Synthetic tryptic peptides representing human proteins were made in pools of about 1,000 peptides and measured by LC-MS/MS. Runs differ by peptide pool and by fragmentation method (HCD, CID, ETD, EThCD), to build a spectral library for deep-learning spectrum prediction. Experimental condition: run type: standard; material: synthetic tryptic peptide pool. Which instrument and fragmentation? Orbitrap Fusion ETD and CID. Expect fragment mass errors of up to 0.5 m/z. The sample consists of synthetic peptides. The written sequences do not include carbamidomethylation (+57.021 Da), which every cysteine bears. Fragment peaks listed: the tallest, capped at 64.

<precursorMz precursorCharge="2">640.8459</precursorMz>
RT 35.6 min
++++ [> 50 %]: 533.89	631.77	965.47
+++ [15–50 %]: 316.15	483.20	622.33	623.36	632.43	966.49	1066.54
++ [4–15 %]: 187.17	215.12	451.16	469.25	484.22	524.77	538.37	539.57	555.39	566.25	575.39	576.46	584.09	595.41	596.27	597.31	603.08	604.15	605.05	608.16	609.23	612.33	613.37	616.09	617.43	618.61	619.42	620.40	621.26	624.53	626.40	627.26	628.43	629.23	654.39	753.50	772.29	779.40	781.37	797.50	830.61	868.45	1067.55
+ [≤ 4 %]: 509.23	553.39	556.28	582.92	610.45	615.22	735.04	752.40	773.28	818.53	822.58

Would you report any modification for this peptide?
The answer is no.

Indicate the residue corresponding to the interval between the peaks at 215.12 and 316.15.
The match is threonine (T): gap 101.03, residue mass 101.05.

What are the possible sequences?
TITPDVGLHQSL
Conf.: 99%

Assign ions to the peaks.
187.17 (a2), 215.12 (b2), 316.15 (b3), 483.20 (y9^2), 484.22 (y4), 524.77 (y10-18^2), 533.89 (y10^2), 575.39 (b11^2), 597.31 (y5), 609.23 (b6-18), 627.26 (b6), 631.77 (p-18^2), 654.39 (y6), 753.50 (y7), 779.40 (b8-18), 797.50 (b8), 868.45 (y8), 965.47 (y9), 966.49 (y9+i), 1066.54 (y10), 1067.55 (y10+i)

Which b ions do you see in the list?
b2, b3, b6, b8 and b11.

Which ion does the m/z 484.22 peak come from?
mz=484.22; ion=y4; description=the last 4 residues (HQSL), charge 1+

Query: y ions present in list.
y4, y5, y6, y7, y8, y9 and y10.